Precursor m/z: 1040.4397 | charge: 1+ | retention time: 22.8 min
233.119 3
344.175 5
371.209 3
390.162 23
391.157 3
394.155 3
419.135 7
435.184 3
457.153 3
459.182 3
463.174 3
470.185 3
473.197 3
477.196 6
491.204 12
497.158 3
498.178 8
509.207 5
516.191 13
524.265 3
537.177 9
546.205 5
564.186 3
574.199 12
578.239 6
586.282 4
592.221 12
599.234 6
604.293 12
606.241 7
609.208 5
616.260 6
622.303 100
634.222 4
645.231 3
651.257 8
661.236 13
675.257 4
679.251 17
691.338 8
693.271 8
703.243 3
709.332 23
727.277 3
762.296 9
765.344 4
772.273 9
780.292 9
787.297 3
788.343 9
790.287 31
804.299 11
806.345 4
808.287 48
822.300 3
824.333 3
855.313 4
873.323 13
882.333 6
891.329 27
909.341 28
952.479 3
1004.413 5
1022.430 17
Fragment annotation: 344.175 (y3-H2O); 390.162 (int PYE); 394.155 (int YET); 419.135 (b4); 463.174 (int DSPY); 477.196 (int SPYE); 491.204 (int PYET); 498.178 (b5-H2O); 516.191 (b5); 604.293 (y5-H2O); 622.303 (y5); 651.257 (a6); 661.236 (b6-H2O); 679.251 (b6); 709.332 (y6); 780.292 (a7); 790.287 (b7-H2O); 806.345 (y7-H2O); 808.287 (b7); 891.329 (b8-H2O); 909.341 (b8); 1022.430 (prec-H2O)
Candidate sequences:
1. SEDSPYETL [99%]
Calculated mass: 1039.4346 Da | Mass error: -2.1 ppm | Matched intensity: 65% | Bonds covered: 6 of 8 | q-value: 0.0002 | From protein: Cytoplasmic dynein 1 heavy chain 1 (DYNC1H1, Q14204) | Residues: 141-149 | Neutral mass: 1039.432 Da | Stretches of unproven order: S1-D3

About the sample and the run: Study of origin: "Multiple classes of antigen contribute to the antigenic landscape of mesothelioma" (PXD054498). Species: Homo sapiens. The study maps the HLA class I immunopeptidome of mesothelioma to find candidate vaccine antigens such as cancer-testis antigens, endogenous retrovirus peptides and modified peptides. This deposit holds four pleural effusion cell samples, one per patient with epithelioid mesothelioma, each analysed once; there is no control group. Recorded for this sample: material: pleural effusion cells; clinical group: epithelioid malignant pleural mesothelioma; extract: HLA class I peptides (W6/32 immunoprecipitation). The samples were not digested with a protease. The experiment used Bruker Daltonics timsTOF series as its mass spectrometer.